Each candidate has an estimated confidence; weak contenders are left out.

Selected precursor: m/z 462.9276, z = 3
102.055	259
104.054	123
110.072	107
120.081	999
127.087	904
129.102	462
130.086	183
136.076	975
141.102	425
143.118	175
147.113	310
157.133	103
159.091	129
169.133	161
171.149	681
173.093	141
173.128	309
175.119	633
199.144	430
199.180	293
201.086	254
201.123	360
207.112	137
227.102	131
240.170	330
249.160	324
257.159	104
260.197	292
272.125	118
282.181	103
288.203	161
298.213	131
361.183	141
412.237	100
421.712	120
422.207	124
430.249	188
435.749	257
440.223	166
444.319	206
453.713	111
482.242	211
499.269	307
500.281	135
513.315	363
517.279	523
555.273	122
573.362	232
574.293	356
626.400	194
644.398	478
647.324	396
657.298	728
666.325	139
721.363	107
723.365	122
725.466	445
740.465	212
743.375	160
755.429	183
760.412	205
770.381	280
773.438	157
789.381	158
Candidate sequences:
* [Carbamidomethyl]-KLMSPEAEAILK (confidence 55%)
* K[Carbamidomethyl]LMSPEAEAILK (confidence 10%)
Marked peaks for the first candidate:
b4	517.279
y6	644.398
y1-H2O	129.102
b2-H2O++	141.102
y1	147.113
b4-H2O	499.269
y2	260.197
immonium E	102.055
y8++	435.749
y5	573.362
y4	444.319
b3	430.249
y1-NH3	130.086
y7-H2O	755.429
b6	743.375
y7	773.438
b3-NH3++	207.112
int(AIL)	298.213
immonium M	104.054
int(AEA)	272.125
b2-NH3	282.181
b3-H2O	412.237

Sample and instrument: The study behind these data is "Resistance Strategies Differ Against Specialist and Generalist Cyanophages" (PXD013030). Experimental condition: organism: Synechococcus; treatment: uninfected. The proteins were cleaved with trypsin. The mass spectrometer used was Q Exactive, with HCD as the fragmentation method.